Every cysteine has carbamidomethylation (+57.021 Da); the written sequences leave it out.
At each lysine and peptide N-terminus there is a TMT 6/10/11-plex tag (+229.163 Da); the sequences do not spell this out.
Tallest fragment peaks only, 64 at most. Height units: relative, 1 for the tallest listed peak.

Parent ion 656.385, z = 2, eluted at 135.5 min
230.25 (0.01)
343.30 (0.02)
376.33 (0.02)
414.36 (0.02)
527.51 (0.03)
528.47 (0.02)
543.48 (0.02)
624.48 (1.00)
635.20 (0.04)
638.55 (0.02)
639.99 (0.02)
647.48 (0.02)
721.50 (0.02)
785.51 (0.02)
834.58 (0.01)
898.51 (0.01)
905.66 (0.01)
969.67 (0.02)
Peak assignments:
376.33  y1 +K
969.67  y6
343.30  b1 +L
414.36  b2 +A
527.51  b3 +I
Matches:
1. LAIM(+15.99)MMK (likely)
2. LAIMM(+15.99)MK (unlikely)
3. LAIMMM(+15.99)K (unlikely)
Protein: Pescadillo homolog (PES1, O00541) | Organism: Homo sapiens

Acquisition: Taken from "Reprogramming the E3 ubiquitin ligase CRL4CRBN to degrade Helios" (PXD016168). The biological source of the sample is Homo sapiens. Recorded for this sample: run type: fraction series; strain: Jurkat; material: cells; health: T-cell acute lymphoblastic leukemia cell line; time: 4 hours; tmt channels: vehicle (DMSO) x3, ALV1 1 µM, ALV2 1 µM; fraction: 20. Digestion protease: trypsin. MS/MS on Orbitrap Fusion Lumos, fragmentation by CID. Fragments were measured at unit resolution, so match them within 0.5 m/z.